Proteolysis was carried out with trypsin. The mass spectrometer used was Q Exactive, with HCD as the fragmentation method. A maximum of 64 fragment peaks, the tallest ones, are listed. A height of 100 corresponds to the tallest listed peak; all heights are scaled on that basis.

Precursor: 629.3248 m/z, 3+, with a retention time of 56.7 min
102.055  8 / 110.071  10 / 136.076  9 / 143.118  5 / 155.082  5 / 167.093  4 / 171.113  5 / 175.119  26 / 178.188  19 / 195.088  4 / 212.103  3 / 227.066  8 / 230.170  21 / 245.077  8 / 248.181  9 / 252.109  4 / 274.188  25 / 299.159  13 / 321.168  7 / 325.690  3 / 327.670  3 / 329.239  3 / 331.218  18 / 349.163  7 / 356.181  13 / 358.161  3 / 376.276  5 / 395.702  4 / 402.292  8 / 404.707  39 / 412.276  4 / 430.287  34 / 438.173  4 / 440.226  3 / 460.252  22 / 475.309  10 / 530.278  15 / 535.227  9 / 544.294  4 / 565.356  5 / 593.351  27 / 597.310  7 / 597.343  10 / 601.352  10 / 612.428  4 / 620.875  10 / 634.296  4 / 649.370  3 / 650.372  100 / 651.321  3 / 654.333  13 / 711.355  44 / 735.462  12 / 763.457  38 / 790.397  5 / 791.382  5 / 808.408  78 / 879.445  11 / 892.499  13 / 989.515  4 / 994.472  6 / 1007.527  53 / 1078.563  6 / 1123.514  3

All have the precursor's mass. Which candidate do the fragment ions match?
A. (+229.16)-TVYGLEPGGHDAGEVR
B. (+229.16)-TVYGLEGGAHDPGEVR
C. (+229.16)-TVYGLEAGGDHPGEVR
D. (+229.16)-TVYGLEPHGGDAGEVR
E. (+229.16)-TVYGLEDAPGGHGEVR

(+229.16)-TVYGLEDAPGGHGEVR, candidate E.

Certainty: 0.99
Assignments:
- 650.372: b4
- 808.408: y8
- 1007.527: b7
- 711.355: y7
- 404.707: y8²⁺
- 763.457: b5
- 430.287: b2
- 593.351: b3
- 175.119: y1
- 274.188: y2
- 460.252: y4
- 230.170: intact tag
- 331.218: b1
- 654.333: y6
- 356.181: y7²⁺
- 299.159: y5²⁺
- 892.499: b6
- 735.462: a5
- 879.445: y9
- 110.071: imm(H)
- 535.227: int PGGHGE
- 136.076: imm(Y)
- 402.292: a2
- 102.055: imm(E)
- 227.066: int ED-H2O
- 245.077: int ED
- 349.163: int PGGH
- 597.310: y5
- 994.472: y10
- 1078.563: b8
- 791.382: y8-NH3
- 155.082: int PG
- 143.118: int GL-CO
- 171.113: int GL
- 565.356: a3
- 790.397: y8-H2O
- 167.093: int GH-CO
- 395.702: y8-H2O²⁺
- 195.088: int GH
- 252.109: int GGH
- 412.276: b2-H2O
- 989.515: b7-H2O
- 1123.514: y11
- 440.226: y9²⁺
- 212.103: int PGG
- 327.670: y6²⁺
- 358.161: int LED